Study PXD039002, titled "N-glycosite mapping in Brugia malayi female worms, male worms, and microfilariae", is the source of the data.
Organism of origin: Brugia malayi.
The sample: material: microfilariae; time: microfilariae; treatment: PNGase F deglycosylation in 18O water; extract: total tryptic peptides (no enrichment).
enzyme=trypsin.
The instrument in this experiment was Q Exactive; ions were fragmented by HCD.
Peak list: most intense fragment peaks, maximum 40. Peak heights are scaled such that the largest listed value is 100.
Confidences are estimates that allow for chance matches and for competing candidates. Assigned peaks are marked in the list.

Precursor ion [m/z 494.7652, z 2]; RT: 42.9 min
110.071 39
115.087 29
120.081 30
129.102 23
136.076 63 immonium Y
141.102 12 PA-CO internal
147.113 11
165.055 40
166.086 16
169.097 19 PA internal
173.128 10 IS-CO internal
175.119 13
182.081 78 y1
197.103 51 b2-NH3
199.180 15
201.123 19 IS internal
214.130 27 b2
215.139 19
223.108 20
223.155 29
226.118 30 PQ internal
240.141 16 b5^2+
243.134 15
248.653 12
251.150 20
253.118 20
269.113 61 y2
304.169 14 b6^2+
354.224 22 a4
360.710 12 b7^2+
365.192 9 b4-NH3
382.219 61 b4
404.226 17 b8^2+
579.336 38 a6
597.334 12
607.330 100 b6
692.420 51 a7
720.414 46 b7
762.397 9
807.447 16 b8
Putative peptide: GRPAPQISY
Chance of being right: 99%
Close rivals: nothing close
Modifications: none
Elemental formula: C44H69N13O13
Protein: Uncharacterized protein (Bma-dig-1, A0A4E9F4E4)
Position in protein: 917-925
Species: Brugia malayi
Observed mass: 987.516 Da
Specificity: one end was not made by the enzyme
Order taken from the database: G1-R2, P3-A4